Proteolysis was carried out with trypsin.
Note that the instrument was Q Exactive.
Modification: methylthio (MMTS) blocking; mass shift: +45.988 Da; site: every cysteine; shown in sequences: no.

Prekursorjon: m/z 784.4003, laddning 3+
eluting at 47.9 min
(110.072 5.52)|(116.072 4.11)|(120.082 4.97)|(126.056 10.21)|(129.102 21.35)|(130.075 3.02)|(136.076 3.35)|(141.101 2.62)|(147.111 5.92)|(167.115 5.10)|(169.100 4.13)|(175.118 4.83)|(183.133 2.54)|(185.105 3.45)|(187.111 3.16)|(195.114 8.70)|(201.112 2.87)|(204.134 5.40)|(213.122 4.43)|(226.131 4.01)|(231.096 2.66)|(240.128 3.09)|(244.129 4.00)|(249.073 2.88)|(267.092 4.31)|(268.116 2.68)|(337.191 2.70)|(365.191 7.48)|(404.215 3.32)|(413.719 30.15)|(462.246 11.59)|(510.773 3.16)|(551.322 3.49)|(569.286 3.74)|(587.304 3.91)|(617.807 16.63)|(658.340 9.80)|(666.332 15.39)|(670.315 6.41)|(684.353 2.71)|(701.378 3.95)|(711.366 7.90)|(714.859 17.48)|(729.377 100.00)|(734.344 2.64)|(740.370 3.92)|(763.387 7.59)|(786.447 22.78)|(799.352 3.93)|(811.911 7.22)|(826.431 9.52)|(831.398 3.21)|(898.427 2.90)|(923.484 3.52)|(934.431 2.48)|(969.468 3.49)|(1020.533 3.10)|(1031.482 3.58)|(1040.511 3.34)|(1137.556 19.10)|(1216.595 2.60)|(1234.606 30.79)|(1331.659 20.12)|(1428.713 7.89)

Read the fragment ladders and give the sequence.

The uncharged mass of the precursor at m/z 784.4003 (3+) is 2350.179 Da.

y fragments, read from the C-terminus, starting with one water and one proton (19.018):
y1 147.111: +128.093 = K
y2 204.134: +57.023 = G
y4 404.215: +200.081 = a gap that may be A + E (this step gives no order)
y6 670.315: +266.100 = a gap that may be E + H (this step gives no order)
y7 799.352: +129.037 = E
y8 898.427: +99.075 = V
y9 969.468: +71.041 = A
y10 1040.511: +71.043 = A
y11 1137.556: +97.045 = P
y12 1234.606: +97.050 = P
y13 1331.659: +97.053 = P
y14 1428.713: +97.054 = P
Between the last y ion and the whole peptide (MH+): 922.47 = a gap, left open

b series from the N-terminal end, starting value H+ (1.007):
b ion 587.304: +586.297 = a gap, left open
b ion 658.340: +71.036 = A
b ion 729.377: +71.037 = A
b ion 826.431: +97.054 = P
b ion 923.484: +97.053 = P
b ion 1020.533: +97.049 = P

What the steps support is [gap 586.297]AAPPPPPPAAVE[gap 266.100][gap 200.081]GK; they leave the rest open.

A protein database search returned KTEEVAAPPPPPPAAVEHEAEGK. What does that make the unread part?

KTEEV weighs 586.296, for the gap of 586.297.
HE weighs 266.102, for the gap of 266.100.
AE weighs 200.080, for the gap of 200.081.
Total: 2350.180 Da calculated, 2350.179 Da from the precursor.

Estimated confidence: near certain, 99%
Peaks accounted for: 110.072 imm(H); 129.102 y1-H2O; 147.111 y1; 195.114 int. PP; 204.134 y2; 213.122 b2-NH3; 231.096 int. TE; 365.191 b7²⁺; 404.215 y4; 413.719 b8²⁺; 462.246 b9²⁺; 510.773 b10²⁺; 569.286 y11²⁺; 587.304 b5; 617.807 y12²⁺; 658.340 b6; 666.332 y13²⁺; 670.315 y6; 711.366 b7-H2O; 714.859 y14²⁺; 729.377 b7; 763.387 y15²⁺; 799.352 y7; 811.911 y16²⁺; 826.431 b8; 898.427 y8; 923.484 b9; 969.468 y9; 1020.533 b10; 1040.511 y10; 1137.556 y11; 1216.595 y12-H2O; 1234.606 y12; 1331.659 y13; 1428.713 y14